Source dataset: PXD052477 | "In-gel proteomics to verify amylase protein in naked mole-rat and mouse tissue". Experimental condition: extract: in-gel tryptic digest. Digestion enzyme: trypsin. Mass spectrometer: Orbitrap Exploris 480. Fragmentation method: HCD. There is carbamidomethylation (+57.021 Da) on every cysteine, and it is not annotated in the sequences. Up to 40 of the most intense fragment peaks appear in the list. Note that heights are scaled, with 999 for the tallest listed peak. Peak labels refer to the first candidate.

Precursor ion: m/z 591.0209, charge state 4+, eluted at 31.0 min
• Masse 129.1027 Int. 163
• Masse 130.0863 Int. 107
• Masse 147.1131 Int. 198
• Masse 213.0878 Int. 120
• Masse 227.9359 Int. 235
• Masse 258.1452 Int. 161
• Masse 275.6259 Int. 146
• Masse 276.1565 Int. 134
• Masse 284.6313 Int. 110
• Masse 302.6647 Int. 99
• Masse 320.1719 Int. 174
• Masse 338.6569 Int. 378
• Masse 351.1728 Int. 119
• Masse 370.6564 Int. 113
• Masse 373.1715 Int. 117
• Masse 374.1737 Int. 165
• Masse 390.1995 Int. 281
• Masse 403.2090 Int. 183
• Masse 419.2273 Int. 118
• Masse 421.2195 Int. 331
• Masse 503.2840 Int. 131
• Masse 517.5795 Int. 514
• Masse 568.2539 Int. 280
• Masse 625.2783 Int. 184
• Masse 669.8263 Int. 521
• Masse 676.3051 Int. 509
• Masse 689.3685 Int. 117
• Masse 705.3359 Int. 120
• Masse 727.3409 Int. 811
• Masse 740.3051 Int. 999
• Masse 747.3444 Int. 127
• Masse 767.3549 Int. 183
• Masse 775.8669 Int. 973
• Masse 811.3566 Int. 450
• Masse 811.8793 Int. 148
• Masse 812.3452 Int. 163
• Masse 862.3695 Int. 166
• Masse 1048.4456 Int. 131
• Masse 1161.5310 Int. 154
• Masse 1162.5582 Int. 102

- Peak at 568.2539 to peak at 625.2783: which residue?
  Peak-to-peak difference 57.0244; matches glycine (G), residue mass 57.0215.

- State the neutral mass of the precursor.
  2360.054 Da. Working: subtract the proton mass 1.00728 from the m/z, then multiply by 4.

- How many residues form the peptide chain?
  The peptide is 19 residues long.

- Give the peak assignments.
  147.1131 y1
276.1565 y2
390.1995 y3
503.2840 y4
689.3685 y5
669.8263 y10^2+
727.3409 y11^2+
775.8669 y12^2+
517.5795 y12^3+
320.1719 b2
421.2195 b3
568.2539 b4
284.6313 b4^2+
625.2783 b5
740.3051 b6
370.6564 b6^2+
129.1027 y1-H2O
130.0863 y1-NH3
258.1452 y2-H2O
373.1715 y3-NH3
767.3549 y12-NH3^2+
403.2090 b3-H2O
275.6259 b4-H2O^2+
676.3051 b6-CH4SO
747.3444 b7-CH4SO
213.0878 internal PD

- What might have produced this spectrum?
  RYTM(ox)GDAPDYDRSQWLNEK
Estimated confidence: 99%
Next best: -

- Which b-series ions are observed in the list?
  b2, b3, b4, b5 and b6.